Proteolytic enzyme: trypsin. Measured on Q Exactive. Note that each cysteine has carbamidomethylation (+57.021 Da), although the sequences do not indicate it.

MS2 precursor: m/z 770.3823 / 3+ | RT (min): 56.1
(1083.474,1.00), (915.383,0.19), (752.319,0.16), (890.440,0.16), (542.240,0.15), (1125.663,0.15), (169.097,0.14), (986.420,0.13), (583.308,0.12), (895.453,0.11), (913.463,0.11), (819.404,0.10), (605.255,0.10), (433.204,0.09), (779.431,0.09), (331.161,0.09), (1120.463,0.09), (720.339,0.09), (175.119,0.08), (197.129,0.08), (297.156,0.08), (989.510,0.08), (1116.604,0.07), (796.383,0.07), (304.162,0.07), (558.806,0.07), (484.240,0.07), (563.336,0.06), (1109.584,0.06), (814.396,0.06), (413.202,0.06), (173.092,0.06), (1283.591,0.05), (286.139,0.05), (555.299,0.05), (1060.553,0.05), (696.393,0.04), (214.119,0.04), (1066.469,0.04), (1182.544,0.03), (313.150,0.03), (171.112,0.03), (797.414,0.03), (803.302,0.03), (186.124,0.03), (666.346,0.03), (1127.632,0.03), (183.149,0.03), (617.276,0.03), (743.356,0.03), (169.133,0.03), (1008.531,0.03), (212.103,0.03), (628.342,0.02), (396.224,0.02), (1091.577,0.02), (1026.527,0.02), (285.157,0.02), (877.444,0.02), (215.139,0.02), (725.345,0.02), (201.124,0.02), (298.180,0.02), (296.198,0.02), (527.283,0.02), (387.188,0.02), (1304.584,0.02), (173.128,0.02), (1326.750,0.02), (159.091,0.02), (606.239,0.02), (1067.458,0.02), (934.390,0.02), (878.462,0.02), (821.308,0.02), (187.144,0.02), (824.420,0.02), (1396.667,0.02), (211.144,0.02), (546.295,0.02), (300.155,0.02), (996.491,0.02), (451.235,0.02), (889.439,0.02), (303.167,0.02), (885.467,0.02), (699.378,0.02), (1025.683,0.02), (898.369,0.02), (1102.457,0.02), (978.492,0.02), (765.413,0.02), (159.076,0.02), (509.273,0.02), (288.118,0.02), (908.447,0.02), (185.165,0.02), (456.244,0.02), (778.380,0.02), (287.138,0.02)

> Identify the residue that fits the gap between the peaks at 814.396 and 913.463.
Taking the difference yields 99.067, in agreement with valine (V), residue mass 99.068.

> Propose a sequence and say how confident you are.
ATGTPVTDAVITVPAYFGDEER
Certainty: almost certain
Also possible: none found

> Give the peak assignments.
y9+ = 1083.474; y7+ = 915.383; y6+ = 752.319; y9++ = 542.240; PA internal = 169.097; y8+ = 986.420; PVTDAV internal = 583.308; b10-H2O+ = 895.453; b10+ = 913.463; y5+ = 605.255; y3+ = 433.204; b4+ = 331.161; y1+ = 175.119; PV internal = 197.129; b9-H2O+ = 796.383; y2+ = 304.162; PVTDA internal = 484.240; b12-H2O+ = 1109.584; b9+ = 814.396; PVTD internal = 413.202; b2+ = 173.092; y11+ = 1283.591; DAV internal = 286.139; y10+ = 1182.544; b4-H2O+ = 313.150; AV internal = 171.112; b8+ = 743.356; PV-CO internal = 169.133; b11-H2O+ = 1008.531; b3-H2O+ = 212.103; IT internal = 215.139; b8-H2O+ = 725.345; VT internal = 201.124; b6+ = 527.283; VTDA internal = 387.188; VT-CO internal = 173.128; IT-CO internal = 187.144; y12+ = 1396.667; a4+ = 303.167; a10+ = 885.467; TG internal = 159.076; b6-H2O+ = 509.273; TDA internal = 288.118; y2-NH3+ = 287.138

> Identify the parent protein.
Uncharacterized protein (FRAAL5893, Q0RDF1), residues 109 to 130.